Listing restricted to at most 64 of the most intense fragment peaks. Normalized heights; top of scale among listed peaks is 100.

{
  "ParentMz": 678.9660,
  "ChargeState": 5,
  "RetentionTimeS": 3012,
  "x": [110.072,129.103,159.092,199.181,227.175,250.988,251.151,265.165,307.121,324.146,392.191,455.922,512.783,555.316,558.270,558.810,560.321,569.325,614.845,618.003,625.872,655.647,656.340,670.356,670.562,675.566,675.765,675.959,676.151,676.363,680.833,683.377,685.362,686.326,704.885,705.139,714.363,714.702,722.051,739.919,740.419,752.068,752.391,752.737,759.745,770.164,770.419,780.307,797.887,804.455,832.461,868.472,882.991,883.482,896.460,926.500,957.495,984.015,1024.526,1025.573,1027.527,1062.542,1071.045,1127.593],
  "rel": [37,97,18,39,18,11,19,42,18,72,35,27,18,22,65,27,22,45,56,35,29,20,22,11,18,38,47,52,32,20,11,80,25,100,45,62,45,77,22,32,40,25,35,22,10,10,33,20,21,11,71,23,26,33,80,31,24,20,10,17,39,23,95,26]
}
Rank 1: TGRAGDQPLKIISSDSTGQLHLLMVNETRPR
Confidence: very high
Modifications: none
Chemical formula: C143H244N46O47S
Mass error: +2.9 ppm
Intensity explained: 69%
Cleavages seen: 16 of 30
Protein match: Diphthine methyltransferase (DPH7, Q9BTV6)
Residues: 154-184
Taxon: Homo sapiens
Neutral mass: 3389.794 Da
Peak assignments: 265.165 (y(4)++); 614.845 (y(10)++); 683.377 (y(11)++); 455.922 (y(11)+++); 739.919 (y(12)++); 832.461 (y(14)++); 555.316 (y(14)+++); 882.991 (y(15)++); 926.500 (y(16)++); 618.003 (y(16)+++); 984.015 (y(17)++); 656.340 (y(17)+++); 1027.527 (y(18)++); 685.362 (y(18)+++); 1071.045 (y(19)++); 714.363 (y(19)+++); 1127.593 (y(20)++); 752.068 (y(20)+++); 558.270 (b(6)); 686.326 (b(7)); 392.191 (b(8)++); 896.460 (b(9)); 512.783 (b(10)++); 569.325 (b(11)++); 625.872 (b(12)++); 770.419 (b(15)++); 1062.542 (y(19)-NH3++); 560.321 (b(11)-H2O++); 868.472 (a(9)); 675.566 (parent-NH3^5); 199.181 (int. II-CO); 227.175 (int. II); 251.151 (int. LH); 110.072 (imm. H); 675.765 (parent-NH3^5 isotope); 675.959 (parent-NH3^5 2nd isotope); 714.702 (y(19)+++ isotope); 740.419 (y(12)++ isotope)

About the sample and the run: This one is from Homo sapiens. The proteins were cleaved with trypsin. Method used for fragmentation: HCD.